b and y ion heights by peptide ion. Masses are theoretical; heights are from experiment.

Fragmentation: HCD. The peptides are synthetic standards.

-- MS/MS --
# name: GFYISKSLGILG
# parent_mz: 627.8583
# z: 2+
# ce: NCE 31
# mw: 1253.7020
m/z (Th) & Abund & ion \\
189.1234 & 100.0 & y2 \\
368.1605 & 56.6 & b3 \\
1066.5931 & 54.7 & b10 \\
774.4720 & 47.2 & y8 \\
953.5091 & 45.3 & b9 \\
887.5560 & 24.5 & y9 \\
205.0972 & 20.8 & b2 \\
687.4399 & 11.3 & y7 \\
568.2766 & 9.4 & b5 \\
1050.6194 & 9.4 & y10 \\
481.2445 & 7.6 & b4 \\
559.3450 & 5.7 & y6 \\
533.8002 & 3.8 & b10++ \\
696.3715 & 3.8 & b6 \\
783.4036 & 3.8 & b7 \\
896.4876 & 3.8 & b8 \\

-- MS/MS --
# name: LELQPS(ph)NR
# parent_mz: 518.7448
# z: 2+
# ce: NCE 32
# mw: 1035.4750
m/z (Th) & Abund & ion \\
243.1339 & 100.0 & b2 \\
553.2130 & 16.0 & y4 \\
356.2180 & 15.0 & b3 \\
175.1190 & 11.0 & y1 \\
794.3557 & 11.0 & y6 \\
289.1619 & 6.0 & y2 \\
277.1101 & 3.0 & y4++ \\
484.2766 & 3.0 & b4 \\
456.1602 & 2.0 & y3 \\
923.3983 & 2.0 & y7 \\

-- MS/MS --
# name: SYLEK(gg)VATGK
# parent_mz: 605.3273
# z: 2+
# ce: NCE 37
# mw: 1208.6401
m/z (Th) & Abund & ion \\
251.1026 & 100.0 & b2 \\
846.4680 & 93.0 & y7 \\
959.5520 & 76.0 & y8 \\
376.2191 & 74.0 & y4 \\
475.2875 & 65.0 & y5 \\
717.4254 & 59.0 & y6 \\
305.1819 & 48.0 & y3 \\
204.1343 & 43.0 & y2 \\
147.1128 & 42.0 & y1 \\
364.1867 & 12.0 & b3 \\
480.2797 & 12.0 & y8++ \\
453.2400 & 9.0 & b7++ \\

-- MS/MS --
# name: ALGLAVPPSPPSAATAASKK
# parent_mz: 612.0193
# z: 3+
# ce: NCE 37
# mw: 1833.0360
m/z (Th) & Abund & ion \\
655.3591 & 100.0 & y14++ \\
514.7904 & 48.0 & y11++ \\
242.1499 & 43.0 & b3 \\
1028.5735 & 17.0 & y11 \\
185.1284 & 16.0 & b2 \\
931.5208 & 15.0 & y10 \\
426.2711 & 9.0 & b5 \\
1212.6583 & 9.0 & y13 \\
355.2340 & 8.0 & b4 \\
147.1128 & 7.0 & y1 \\
606.8328 & 7.0 & y13++ \\
466.2640 & 6.0 & y10++ \\
1115.6055 & 6.0 & y12 \\
1309.7111 & 5.0 & y14 \\
275.2078 & 4.0 & y2 \\
362.2398 & 4.0 & y3 \\
525.3395 & 4.0 & b6 \\
834.4680 & 4.0 & y9 \\
433.2769 & 3.0 & y4 \\
558.3064 & 3.0 & y12++ \\
605.3617 & 3.0 & y6 \\
676.3988 & 3.0 & y7 \\
504.3140 & 2.0 & y5 \\
747.4359 & 2.0 & y8 \\